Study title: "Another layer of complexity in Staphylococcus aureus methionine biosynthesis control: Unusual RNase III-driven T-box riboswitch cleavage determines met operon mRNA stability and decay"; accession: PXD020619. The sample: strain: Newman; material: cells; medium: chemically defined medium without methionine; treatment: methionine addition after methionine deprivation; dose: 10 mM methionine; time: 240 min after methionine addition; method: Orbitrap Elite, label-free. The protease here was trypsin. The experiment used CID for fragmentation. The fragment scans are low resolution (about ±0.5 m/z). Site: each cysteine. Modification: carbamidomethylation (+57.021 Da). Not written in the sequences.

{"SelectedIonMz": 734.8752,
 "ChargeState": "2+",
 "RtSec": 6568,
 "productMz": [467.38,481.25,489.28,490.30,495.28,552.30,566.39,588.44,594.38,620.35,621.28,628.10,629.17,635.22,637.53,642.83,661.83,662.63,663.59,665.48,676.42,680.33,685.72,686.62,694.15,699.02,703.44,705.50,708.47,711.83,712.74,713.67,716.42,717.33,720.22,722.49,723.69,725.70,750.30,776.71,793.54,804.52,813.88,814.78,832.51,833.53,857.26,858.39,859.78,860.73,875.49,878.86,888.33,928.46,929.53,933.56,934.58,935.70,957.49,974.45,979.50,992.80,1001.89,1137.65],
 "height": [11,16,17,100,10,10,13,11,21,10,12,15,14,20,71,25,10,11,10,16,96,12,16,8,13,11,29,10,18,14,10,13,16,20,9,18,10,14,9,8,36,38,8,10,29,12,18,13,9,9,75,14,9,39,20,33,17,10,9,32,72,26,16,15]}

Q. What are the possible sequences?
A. IAFYVAQWPMSR
Chance of being right: 0.99
Competing matches: none close

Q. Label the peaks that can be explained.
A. 490.30: y4, 676.42: y5, 804.52: y6, 875.49: y7, 974.45: y8, 1137.65: y9, 495.28: b4, 594.38: b5, 665.48: b6, 793.54: b7, 979.50: b8, 467.38: a4, 566.39: a5